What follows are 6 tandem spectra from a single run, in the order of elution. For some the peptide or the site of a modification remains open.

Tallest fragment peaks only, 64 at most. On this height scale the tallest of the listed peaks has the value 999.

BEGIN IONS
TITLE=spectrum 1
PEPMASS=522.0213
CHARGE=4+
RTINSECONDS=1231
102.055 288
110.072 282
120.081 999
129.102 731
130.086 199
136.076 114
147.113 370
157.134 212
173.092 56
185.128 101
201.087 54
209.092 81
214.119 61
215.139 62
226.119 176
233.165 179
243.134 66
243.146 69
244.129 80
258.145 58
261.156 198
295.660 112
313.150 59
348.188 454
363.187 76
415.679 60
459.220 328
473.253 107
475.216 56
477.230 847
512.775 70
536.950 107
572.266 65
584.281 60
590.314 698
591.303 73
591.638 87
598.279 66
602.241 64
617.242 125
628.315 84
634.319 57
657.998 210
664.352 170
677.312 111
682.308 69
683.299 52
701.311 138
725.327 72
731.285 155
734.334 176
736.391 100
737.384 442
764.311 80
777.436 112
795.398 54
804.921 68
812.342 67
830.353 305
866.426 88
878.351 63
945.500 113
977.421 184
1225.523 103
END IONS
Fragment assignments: 102.055 = immonium E; 110.072 = immonium H; 129.102 = y1-H2O; 130.086 = y1-NH3; 136.076 = immonium Y; 147.113 = y1; 157.134 = a2; 173.092 = y3-H2O²⁺; 185.128 = b2; 258.145 = y2-H2O; 363.187 = y3; 459.220 = b4-H2O; 477.230 = b4; 536.950 = y14³⁺; 591.303 = y15³⁺; 591.638 = y15³⁺ isotope; 634.319 = y16³⁺; 657.998 = y17³⁺; 664.352 = y6; 736.391 = y13²⁺; 777.436 = y7; 804.921 = y14²⁺
Candidate sequences:
1. LAEYHAK(+57.02)ATEHLSTLSEK - 50%
2. LAEYHAKATEH(+57.02)LSTLSEK - 15%

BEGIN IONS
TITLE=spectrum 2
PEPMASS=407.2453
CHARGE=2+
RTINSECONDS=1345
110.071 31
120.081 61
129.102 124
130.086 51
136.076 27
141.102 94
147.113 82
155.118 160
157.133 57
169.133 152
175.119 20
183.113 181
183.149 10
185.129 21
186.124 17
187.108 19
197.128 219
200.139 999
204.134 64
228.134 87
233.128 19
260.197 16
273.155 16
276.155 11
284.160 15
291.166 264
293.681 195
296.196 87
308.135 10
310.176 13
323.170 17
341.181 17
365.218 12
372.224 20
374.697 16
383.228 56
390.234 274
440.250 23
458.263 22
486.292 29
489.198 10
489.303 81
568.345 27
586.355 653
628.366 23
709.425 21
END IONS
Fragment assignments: 129.102 = y1-H2O; 130.086 = y1-NH3; 147.113 = y1; 169.133 = int(PV-CO); 186.124 = y2-H2O; 187.108 = y2-NH3; 197.128 = int(PV); 200.139 = a2; 204.134 = y2; 228.134 = b2; 273.155 = y3-H2O; 291.166 = y3; 293.681 = y6²⁺; 296.196 = int(PVV); 372.224 = y4-H2O; 383.228 = int(PVVS); 390.234 = y4; 440.250 = int(PVVSG); 489.303 = y5; 568.345 = y6-H2O; 586.355 = y6
Candidate sequences:
1. NIPVVSGK - 99%

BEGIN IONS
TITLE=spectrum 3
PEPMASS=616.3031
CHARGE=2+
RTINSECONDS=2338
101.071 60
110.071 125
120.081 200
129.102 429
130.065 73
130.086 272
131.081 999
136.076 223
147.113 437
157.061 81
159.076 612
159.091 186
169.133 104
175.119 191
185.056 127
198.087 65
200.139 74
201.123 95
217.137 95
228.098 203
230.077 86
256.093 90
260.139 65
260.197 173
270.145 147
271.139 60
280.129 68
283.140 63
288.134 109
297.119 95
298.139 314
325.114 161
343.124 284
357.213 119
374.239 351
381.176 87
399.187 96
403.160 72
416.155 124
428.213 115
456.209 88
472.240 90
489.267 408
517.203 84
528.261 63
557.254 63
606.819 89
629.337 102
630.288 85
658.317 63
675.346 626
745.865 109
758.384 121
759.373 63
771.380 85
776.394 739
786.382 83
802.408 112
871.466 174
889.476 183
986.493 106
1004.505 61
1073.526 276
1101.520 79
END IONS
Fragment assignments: 129.102 = y1-H2O; 130.086 = y1-NH3; 131.081 = a2; 147.113 = y1; 157.061 = int(SD(-18.01)-CO); 159.076 = b2; 159.091 = immonium W; 185.056 = int(SD(-18.01)); 228.098 = b3-H2O; 230.077 = int(DN); 256.093 = int(ASD(-18.01)); 260.139 = int(TW-CO); 260.197 = y2; 280.129 = int(SD(-18.01)L-H2O); 288.134 = int(TW); 298.139 = int(SD(-18.01)L); 325.114 = b4-H2O; 343.124 = b4; 357.213 = y3-NH3; 374.239 = y3; 399.187 = int(SD(-18.01)LT); 403.160 = int(TWD); 416.155 = int(WDN); 428.213 = a5; 456.209 = b5; 472.240 = y4-NH3; 489.267 = y4; 517.203 = int(TWDN); 528.261 = y9-H2O²⁺; 557.254 = b6; 658.317 = y5-NH3; 675.346 = y5; 758.384 = y6-H2O; 759.373 = y6-NH3; 776.394 = y6; 871.466 = y7-H2O; 889.476 = y7; 986.493 = y8; 1073.526 = y9
Candidate sequences:
1. SASD(-18.01)LTWDNLK - 50%
2. SAS(-18.01)DLTWDNLK - 40%

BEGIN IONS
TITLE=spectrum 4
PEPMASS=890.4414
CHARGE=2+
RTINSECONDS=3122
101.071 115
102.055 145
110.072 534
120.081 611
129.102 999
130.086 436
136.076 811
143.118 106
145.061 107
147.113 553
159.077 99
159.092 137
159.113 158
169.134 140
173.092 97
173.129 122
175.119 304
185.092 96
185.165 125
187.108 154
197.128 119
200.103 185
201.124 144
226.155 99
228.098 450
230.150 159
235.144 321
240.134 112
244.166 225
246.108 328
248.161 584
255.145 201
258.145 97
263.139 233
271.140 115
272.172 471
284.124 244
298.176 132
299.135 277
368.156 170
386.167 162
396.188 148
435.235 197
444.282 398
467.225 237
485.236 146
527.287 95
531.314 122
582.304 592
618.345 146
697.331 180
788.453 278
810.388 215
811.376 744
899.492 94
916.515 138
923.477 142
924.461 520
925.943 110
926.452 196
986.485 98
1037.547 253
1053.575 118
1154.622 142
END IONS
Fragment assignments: 120.081 = immonium F; 136.076 = immonium Y; 145.061 = b2; 175.119 = y1; 228.098 = b3-H2O; 240.134 = int(AS(-18.01)V); 246.108 = b3; 255.145 = y2-NH3; 272.172 = y2; 299.135 = b4-H2O; 368.156 = b5-H2O; 386.167 = b5; 435.235 = y3; 467.225 = b6-H2O; 485.236 = b6; 582.304 = y4; 810.388 = y6; 923.477 = y7
Candidate sequences:
1. SGTAS(-18.01)VVC(+57.02)LLNNFYPR - 85%

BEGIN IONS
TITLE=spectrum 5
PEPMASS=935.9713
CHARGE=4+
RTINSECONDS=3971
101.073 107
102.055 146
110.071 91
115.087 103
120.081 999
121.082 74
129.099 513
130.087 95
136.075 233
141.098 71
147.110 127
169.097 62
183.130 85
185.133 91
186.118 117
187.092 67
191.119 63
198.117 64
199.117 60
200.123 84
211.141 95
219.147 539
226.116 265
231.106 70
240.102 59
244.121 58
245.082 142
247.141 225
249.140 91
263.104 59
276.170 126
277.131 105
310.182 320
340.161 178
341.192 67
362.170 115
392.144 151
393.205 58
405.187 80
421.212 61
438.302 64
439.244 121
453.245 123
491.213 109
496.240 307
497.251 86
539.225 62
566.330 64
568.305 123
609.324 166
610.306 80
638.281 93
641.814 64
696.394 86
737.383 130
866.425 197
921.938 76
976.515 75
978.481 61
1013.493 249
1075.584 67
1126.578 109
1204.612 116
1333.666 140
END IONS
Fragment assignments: 102.055 = immonium E; 120.081 = immonium F; 130.087 = y1-NH3; 136.075 = immonium Y; 219.147 = a2; 226.116 = int(PQ); 247.141 = b2; 263.104 = int(FD); 276.170 = int(FK); 340.161 = int(PQN); 362.170 = b3; 392.144 = int(FDE); 421.212 = y3-H2O; 453.245 = int(PQNL); 491.213 = b4; 496.240 = y4; 566.330 = int(PQNLI); 609.324 = y5; 638.281 = b5; 737.383 = y6; 866.425 = y7; 921.938 = y14²⁺; 976.515 = b8; 978.481 = y15²⁺; 1013.493 = y8; 1075.584 = b9; 1126.578 = y9; 1333.666 = b11
Candidate sequences:
1. VFDEFKPLVEEPQNLIK(+57.02)QNC(+57.02)ELFEQLGEYK - 65%
2. VFDEFKPLVEEPQNLIKQNC(+57.02)E(+57.02)LFEQLGEYK - 5%

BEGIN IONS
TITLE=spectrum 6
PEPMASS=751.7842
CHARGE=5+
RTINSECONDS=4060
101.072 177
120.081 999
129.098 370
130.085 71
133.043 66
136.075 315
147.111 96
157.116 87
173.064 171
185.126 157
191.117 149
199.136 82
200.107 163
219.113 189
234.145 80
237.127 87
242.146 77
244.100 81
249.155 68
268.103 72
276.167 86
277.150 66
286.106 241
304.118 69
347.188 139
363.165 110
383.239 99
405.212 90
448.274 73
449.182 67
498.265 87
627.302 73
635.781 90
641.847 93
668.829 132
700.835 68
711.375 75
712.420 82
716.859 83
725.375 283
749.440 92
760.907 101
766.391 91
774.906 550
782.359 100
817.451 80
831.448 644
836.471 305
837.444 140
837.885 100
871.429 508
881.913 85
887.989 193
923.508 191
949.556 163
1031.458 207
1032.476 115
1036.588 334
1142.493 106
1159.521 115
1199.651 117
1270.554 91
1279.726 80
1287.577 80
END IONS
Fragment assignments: 101.072 = immonium Q; 120.081 = immonium F; 130.085 = y1-NH3; 133.043 = immonium C(cam); 136.075 = immonium Y; 147.111 = y1; 185.126 = int(AL); 191.117 = int(AF-CO); 219.113 = int(AF); 276.167 = b2; 363.165 = int(AQY); 383.239 = y3; 405.212 = int(QYL); 498.265 = y4; 627.302 = y5; 635.781 = y10-NH3²⁺; 668.829 = b11²⁺; 700.835 = y11²⁺; 716.859 = b12-NH3²⁺; 725.375 = b12²⁺; 766.391 = b13-NH3²⁺; 774.906 = b13²⁺; 782.359 = y12²⁺; 831.448 = b14²⁺; 837.885 = y13-NH3²⁺; 871.429 = y7; 881.913 = y14²⁺; 887.989 = b15²⁺; 923.508 = b16²⁺; 1031.458 = y8; 1142.493 = y9-NH3; 1159.521 = y9; 1270.554 = y10-NH3; 1287.577 = y10
Candidate sequences:
1. FKDLGEENFK(+57.02)ALVLIAFAQYLQQC(+57.02)PFEDHVK - 45%
2. FK(+57.02)DLGEENFKALVLIAFAQYLQQC(+57.02)PFEDHVK - 15%

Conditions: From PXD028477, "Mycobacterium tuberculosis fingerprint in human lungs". Species listed for the study: Homo sapiens and Mycobacterium tuberculosis H37Rv. Proof-of-concept study testing whether pulmonary tuberculosis can be diagnosed from exhaled breath condensate (EBC) by detecting Mycobacterium tuberculosis lipids, lipoarabinomannan and proteins. Label-free proteomics compared individual EBCs from smear-positive adult TB patients and culture- or smear-positive children with healthy adults, healthy children and adults with bacterial pneumonia, and followed some children during anti-TB treatment. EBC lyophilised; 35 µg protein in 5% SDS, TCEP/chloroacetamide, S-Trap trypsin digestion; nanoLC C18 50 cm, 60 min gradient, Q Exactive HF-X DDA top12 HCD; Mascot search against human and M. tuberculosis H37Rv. Recorded for this sample: material: exhaled breath condensate; extract: total protein, trypsin digest. Proteins were cut into peptides with trypsin. What were the spectra measured on? Q Exactive HF-X.